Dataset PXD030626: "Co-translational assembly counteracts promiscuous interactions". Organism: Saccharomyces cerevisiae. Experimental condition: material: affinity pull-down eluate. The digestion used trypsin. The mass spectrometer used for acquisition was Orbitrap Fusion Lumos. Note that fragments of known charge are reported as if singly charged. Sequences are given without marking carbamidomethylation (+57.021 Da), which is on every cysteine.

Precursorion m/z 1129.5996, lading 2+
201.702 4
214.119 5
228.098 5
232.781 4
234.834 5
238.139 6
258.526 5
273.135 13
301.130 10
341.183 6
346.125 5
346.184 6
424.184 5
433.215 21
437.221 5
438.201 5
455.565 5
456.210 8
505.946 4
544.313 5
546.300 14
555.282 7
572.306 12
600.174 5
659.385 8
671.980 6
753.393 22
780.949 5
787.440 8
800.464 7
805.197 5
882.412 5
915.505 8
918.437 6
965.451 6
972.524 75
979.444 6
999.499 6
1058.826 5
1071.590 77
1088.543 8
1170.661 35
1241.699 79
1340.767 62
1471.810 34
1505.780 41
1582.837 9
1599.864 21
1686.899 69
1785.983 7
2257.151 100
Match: GSTLNVSQMVAVVGQQIISGNR [secure]
Modifications: none
Precursor error: -0.1 ppm
Share of listed intensity explained: 67%
Cleavages seen: 15 of 21
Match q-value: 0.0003
Protein match: DNA-directed RNA polymerase III subunit RPC1 (RPO31, P04051)
Residues: 801-822
Taxon: Saccharomyces cerevisiae
Neutral mass: 2257.185 Da
Order taken from the database: G1-N5, G20-R22
Assigned peaks:
201.702 4 (n/a)
214.119 5 (NV internal)
228.098 5 (b(3)-H2O+)
232.781 4 (n/a)
234.834 5 (n/a)
238.139 6 (n/a)
258.526 5 (n/a)
273.135 13 (n/a)
301.130 10 (n/a)
341.183 6 (b(4)-H2O+)
346.125 5 (n/a)
346.184 6 (y(3)+)
424.184 5 (n/a)
433.215 21 (y(4)+)
437.221 5 (n/a)
438.201 5 (n/a)
455.565 5 (n/a)
456.210 8 (b(5)-NH3+)
505.946 4 (n/a)
544.313 5 (a(6)+)
546.300 14 (y(5)+)
555.282 7 (b(6)-NH3+)
572.306 12 (b(6)+)
600.174 5 (n/a)
659.385 8 (y(6)+)
671.980 6 (n/a)
753.393 22 (n/a)
780.949 5 (n/a)
787.440 8 (y(7)+)
800.464 7 (n/a)
805.197 5 (n/a)
882.412 5 (n/a)
915.505 8 (y(8)+)
918.437 6 (b(9)+)
965.451 6 (n/a)
972.524 75 (y(9)+)
979.444 6 (n/a)
999.499 6 (b(10)-H2O+)
1058.826 5 (n/a)
1071.590 77 (y(10)+)
1088.543 8 (b(11)+)
1170.661 35 (y(11)+)
1241.699 79 (y(12)+)
1340.767 62 (y(13)+)
1471.810 34 (y(14)+)
1505.780 41 (n/a)
1582.837 9 (y(15)-NH3+)
1599.864 21 (y(15)+)
1686.899 69 (y(16)+)
1785.983 7 (y(17)+)
2257.151 100 (n/a)